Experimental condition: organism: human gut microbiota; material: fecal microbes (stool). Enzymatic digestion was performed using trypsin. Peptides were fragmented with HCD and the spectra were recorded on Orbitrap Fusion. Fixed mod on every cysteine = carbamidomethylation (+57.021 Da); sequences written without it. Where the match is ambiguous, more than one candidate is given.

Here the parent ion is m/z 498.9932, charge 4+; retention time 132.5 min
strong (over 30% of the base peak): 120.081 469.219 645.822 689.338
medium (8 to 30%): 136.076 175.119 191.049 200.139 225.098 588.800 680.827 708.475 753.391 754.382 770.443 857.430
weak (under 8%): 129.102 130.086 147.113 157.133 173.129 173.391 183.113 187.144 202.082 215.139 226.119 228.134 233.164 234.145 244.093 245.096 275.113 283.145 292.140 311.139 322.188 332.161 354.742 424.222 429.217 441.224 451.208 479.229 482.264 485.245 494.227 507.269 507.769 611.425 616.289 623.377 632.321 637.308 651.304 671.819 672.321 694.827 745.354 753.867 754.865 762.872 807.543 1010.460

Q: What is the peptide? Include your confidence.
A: HSPFFSNYRPQFYFR
Probability correct: 99%

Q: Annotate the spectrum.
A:
y1	175.119
y2	322.188
y4	632.321
y6	857.430
y6^2	429.217
y7^2	507.269
y8^2	588.800
y9^2	645.822
y10^2	689.338
y11^2	762.872
b2	225.098
b4	469.219
b5	616.289
y9-NH3^2	637.308
y10-NH3^2	680.827
y11-H2O^2	753.867
b4-H2O	451.208
b11-H2O^2	672.321
a4	441.224
SN internal	202.082
PQ internal	226.119
FY-CO internal	283.145
FY internal	311.139
SPF internal	332.161
SPFF internal	479.229
imm. F	120.081
imm. Y	136.076
y7^2 13C	507.769

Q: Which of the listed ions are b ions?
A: b2, b4 and b5.